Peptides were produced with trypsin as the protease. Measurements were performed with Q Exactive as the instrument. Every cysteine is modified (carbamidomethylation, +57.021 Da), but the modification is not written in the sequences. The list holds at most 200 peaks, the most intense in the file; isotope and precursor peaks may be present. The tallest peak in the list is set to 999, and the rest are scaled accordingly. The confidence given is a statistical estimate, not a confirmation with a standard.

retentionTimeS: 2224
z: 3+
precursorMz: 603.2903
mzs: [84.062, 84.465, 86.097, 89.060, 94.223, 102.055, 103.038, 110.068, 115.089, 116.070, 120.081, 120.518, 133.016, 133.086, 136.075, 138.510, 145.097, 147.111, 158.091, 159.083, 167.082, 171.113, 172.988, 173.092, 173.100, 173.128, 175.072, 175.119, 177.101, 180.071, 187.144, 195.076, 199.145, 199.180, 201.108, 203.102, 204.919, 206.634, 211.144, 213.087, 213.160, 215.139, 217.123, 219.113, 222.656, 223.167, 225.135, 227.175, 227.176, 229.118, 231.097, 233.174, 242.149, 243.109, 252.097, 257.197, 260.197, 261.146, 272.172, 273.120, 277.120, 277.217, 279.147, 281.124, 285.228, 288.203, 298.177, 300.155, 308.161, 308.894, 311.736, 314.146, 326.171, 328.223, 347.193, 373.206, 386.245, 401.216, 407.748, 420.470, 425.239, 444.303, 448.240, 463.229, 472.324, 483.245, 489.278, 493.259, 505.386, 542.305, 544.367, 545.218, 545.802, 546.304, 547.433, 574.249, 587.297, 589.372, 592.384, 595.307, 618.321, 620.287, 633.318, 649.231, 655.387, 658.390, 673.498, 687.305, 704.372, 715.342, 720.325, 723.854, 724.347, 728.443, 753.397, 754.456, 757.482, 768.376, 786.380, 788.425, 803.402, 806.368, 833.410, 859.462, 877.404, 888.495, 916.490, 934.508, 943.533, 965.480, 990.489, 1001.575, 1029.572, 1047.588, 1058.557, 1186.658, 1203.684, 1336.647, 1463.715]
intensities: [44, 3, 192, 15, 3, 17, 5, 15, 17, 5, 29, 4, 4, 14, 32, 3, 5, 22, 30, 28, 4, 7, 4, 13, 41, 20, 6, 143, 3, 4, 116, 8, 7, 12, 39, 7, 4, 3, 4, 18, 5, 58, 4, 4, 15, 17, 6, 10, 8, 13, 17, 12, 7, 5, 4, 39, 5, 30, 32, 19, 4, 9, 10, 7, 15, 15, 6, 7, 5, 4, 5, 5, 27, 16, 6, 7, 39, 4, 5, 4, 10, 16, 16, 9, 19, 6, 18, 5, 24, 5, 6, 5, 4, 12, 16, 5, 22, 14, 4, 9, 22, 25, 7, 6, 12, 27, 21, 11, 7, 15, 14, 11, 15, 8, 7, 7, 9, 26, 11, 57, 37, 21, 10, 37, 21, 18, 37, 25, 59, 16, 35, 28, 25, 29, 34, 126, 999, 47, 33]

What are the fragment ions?
175.119: y1 +R; 288.203: y2 +L; 444.303: y3 +R; 222.656: y3²⁺; 386.245: y6²⁺ +VLD; 943.533: y8 +GD; 1058.557: y9 +D; 587.297: y10²⁺ +D; 1336.647: y11 +Y; 768.376: y13²⁺ +AQ; 273.120: b3 +ASN; 158.091: y1-NH3; 542.305: y4-NH3; 655.387: y5-NH3; 754.456: y6-NH3; 723.854: y12-H2O²⁺; 724.347: y12-NH3²⁺; 314.146: int. NAQ; 86.097: immonium L/I; 136.075: immonium Y

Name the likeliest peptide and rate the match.
ASNAQYDDGDVLDRLR (0.99)

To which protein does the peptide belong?
Gamma-tubulin complex component (LOC112276873, A0A7I4CK88, Physcomitrium patens), residues 605 to 620 (shared; other genes: 1).

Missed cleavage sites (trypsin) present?
1 left uncut: after R14.

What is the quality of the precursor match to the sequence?
With a calculated m/z of 603.2905, the error comes to -0.3 ppm.

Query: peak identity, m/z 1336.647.
The ion y11 gives the peak at m/z 1336.647; it corresponds to the last 11 residues (YDDGDVLDRLR), charge 1+.